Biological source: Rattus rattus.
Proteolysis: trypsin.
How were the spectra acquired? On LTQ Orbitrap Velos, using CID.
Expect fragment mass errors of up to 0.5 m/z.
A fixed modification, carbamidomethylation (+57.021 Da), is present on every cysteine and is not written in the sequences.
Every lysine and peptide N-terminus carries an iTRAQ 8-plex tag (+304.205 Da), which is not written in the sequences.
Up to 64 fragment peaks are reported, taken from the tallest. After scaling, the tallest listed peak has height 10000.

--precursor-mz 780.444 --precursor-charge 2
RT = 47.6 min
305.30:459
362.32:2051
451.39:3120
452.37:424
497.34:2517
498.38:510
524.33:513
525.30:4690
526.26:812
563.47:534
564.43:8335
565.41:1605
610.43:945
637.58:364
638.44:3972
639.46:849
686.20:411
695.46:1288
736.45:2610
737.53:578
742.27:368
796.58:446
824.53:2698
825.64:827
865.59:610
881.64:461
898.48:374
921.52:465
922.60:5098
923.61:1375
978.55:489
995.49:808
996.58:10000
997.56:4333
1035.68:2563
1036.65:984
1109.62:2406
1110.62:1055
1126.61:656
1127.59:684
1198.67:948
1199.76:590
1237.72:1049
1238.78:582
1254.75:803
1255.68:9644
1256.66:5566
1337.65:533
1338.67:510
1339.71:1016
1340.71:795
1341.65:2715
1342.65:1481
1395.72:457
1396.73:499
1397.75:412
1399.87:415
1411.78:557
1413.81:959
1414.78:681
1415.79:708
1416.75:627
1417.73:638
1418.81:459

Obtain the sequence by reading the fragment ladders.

Since the precursor at m/z 780.444 has charge 2+, its neutral mass is 1558.873 Da.

We read the y series from the C-terminus, starting from water plus a proton (19.018):
y1 451.39: +432.37 = K(+304.21)
y2 564.43: +113.04 = L/I
y4 736.45: +172.02 = possibly A + T, or D + G
y5 865.59: +129.14 = E
y6 922.60: +57.01 = G
y7 1035.68: +113.08 = L/I
y8 1198.67: +162.99 = Y
Going from the last y ion to the whole peptide (MH+): 361.21 = G with the terminal +304.21

b series, read from the N-terminus, beginning at a proton (1.007):
b1 362.32: +361.31 = G with the terminal +304.21
b2 525.30: +162.98 = Y
b3 638.44: +113.14 = L/I
b4 695.46: +57.02 = G
b5 824.53: +129.07 = E
b6 881.64: +57.11 = G
b7 996.58: +114.94 = D
b8 1109.62: +113.04 = L/I
Subtracting water and the last b ion from MH+: 432.25 = K(+304.21)

The spectrum is assigned to GYIGEGDIK, calculated mass 1558.882 Da. Caveat: nothing in these steps tells L from I.

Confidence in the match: 0.99
What each peak is: {"362.32": "b_1", "451.39": "y_1", "452.37": "y_1 isotope", "497.34": "a_2", "525.30": "b_2", "526.26": "b_2 isotope", "564.43": "y_2", "565.41": "y_2 isotope", "610.43": "a_3", "638.44": "b_3", "639.46": "b_3 isotope", "695.46": "b_4", "736.45": "y_4", "737.53": "y_4 isotope", "796.58": "a_5", "824.53": "b_5", "825.64": "b_5 isotope", "865.59": "y_5", "881.64": "b_6", "922.60": "y_6", "923.61": "y_6 isotope", "978.55": "b_7-H2O", "996.58": "b_7", "997.56": "b_7 isotope", "1035.68": "y_7", "1036.65": "y_7 isotope", "1109.62": "b_8", "1110.62": "b_8 isotope", "1198.67": "y_8", "1199.76": "y_8 isotope"}